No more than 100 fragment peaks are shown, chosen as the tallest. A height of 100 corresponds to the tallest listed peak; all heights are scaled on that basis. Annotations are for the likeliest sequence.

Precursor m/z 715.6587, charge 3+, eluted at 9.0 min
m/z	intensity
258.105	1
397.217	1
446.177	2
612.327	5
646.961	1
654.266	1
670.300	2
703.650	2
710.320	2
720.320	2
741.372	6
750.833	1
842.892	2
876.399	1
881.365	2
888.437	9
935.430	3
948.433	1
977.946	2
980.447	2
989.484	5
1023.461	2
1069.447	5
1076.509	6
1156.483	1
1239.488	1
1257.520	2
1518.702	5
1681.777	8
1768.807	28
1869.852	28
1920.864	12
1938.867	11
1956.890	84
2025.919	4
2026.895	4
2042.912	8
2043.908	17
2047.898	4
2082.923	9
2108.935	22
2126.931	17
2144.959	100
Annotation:
- y5, 612.327
- y6 +E, 741.372
- y7 +F, 888.437
- y8 +T, 989.484
- y9 +S, 1076.509
- y13, 1518.702
- y14 +Y, 1681.777
- y15 +S, 1768.807
- y16 +T, 1869.852
- y16^2, 935.430
- y17 +S, 1956.890
- y18 +S, 2043.908
- b10, 1069.447
- b11 +S, 1156.483
- b12 +T, 1257.520
- y15-NH3^2, 876.399
- y17-H2O, 1938.867
- y18-H2O, 2025.919
- y18-NH3, 2026.895
- b3-H2O, 258.105
- b5-H2O, 446.177
- b12-H2O, 1239.488
- precursor, 2144.959
Sequence: TSSTSYNRGDSTFESKSYK (confident)
PTMs: none | Monoisotopic mass: 2143.9658 Da | Precursor mass error: -5.4 ppm | Intensity explained: 78% | Bonds covered: 11 of 18 | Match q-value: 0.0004 | From protein: Fibrinogen alpha chain (FGA, P02671) | Location: 584-602 | Species: Homo sapiens | Observed mass: 2143.954 Da

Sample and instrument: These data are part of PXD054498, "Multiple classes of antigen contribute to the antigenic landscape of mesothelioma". The sample originates from Homo sapiens. Enzyme field: none; sample not digested. The mass spectrometer used for acquisition was Bruker Daltonics timsTOF series.